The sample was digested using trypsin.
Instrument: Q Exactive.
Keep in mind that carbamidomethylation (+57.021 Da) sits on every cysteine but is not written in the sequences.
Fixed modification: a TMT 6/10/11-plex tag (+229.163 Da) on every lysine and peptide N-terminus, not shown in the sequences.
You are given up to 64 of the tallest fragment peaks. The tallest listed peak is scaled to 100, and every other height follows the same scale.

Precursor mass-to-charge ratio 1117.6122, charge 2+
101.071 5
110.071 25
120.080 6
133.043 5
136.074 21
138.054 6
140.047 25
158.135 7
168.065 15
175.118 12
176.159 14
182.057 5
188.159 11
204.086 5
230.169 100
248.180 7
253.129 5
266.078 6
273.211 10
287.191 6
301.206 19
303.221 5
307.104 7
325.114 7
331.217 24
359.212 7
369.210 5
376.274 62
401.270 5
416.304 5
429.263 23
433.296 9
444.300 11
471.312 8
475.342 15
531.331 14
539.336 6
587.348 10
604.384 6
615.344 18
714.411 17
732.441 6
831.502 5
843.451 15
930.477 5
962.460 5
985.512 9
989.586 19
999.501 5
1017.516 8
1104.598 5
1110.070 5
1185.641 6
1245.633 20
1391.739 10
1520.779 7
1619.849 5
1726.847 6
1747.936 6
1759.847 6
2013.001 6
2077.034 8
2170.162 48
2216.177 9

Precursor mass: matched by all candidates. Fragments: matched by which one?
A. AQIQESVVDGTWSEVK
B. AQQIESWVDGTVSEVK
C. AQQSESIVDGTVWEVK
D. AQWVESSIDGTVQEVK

Chosen: D (AQWVESSIDGTVQEVK). Matched ions (b and y): 6 for A, 6 for B, 6 for C and 19 for D.

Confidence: near certain
Peak identities: 230.169 [whole tag], 376.274 [y1], 429.263 [b2], 1245.633 [b9], 989.586 [y7], 301.206 [b1], 615.344 [b3], 714.411 [b4], 475.342 [y2], 843.451 [b5], 1391.739 [y11], 273.211 [a1], 587.348 [a3], 1017.516 [b7], 1520.779 [y12], 604.384 [y3], 732.441 [y4], 1759.847 [b14], 1104.598 [y8], 1619.849 [y13], 831.502 [y5], 930.477 [b6], 101.071 [imm(Q)], 999.501 [b7-H2O], 401.270 [a2]